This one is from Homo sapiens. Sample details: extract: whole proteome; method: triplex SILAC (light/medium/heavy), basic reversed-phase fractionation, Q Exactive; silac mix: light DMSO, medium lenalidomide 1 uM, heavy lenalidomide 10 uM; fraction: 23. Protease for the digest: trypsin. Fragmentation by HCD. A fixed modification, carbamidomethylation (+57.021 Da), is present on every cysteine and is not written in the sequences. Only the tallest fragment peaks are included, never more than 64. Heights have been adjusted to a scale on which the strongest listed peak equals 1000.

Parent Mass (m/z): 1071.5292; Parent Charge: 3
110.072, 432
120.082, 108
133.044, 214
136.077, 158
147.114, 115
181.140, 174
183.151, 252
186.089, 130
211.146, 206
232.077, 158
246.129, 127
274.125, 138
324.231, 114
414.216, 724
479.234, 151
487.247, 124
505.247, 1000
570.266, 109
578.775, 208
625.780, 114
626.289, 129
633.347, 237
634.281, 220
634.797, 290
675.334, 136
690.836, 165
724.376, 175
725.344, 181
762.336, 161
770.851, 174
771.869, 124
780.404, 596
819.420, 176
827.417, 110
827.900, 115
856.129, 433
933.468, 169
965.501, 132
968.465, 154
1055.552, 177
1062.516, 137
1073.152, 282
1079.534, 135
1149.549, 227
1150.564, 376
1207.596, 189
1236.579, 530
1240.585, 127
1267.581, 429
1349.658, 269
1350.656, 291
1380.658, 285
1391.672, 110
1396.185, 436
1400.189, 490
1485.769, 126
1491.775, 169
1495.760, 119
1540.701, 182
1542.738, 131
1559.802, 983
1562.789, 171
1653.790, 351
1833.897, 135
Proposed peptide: IYHPNVDENGQICLPIISSENWKPCTK, probability 99%
Modifications: only the fixed ones; Elemental formula: C141H218N38O44S2; Theoretical neutral mass: 3211.5431 Da; Explained intensity: 66%; Bonds covered: 17 of 26; Protein: Ubiquitin/ISG15-conjugating enzyme E2 L6 (UBE2L6, O14933); Observed mass: 3211.566 Da; Stretches of unproven order: I1-H3, P4-V6, D7-E8, N9-G10, P15-I16, P24-T26
Peak identities:
mz,ion
110.072,imm(H)
133.044,imm(C(cam))
136.077,imm(Y)
147.114,y1
183.151,int(LP-CO)
186.089,int(GQ)
211.146,int(LP)
246.129,int(IC-CO)
274.125,int(IC)
324.231,int(LPI)
414.216,b3
505.247,y4
570.266,b10++
625.780,b11-NH3++
633.347,y5
675.334,y11++
690.836,b12++
724.376,b6
762.336,b13-NH3++
770.851,b13++
780.404,y13++
819.420,y6
933.468,y7
968.465,b8
1062.516,y8
1149.549,y9
1236.579,y10
1267.581,b11
1349.658,y11
1350.656,y11 isotope
1380.658,b12
1391.672,y24-NH3++
1400.189,y24++
1540.701,b13
1559.802,y13
1653.790,b14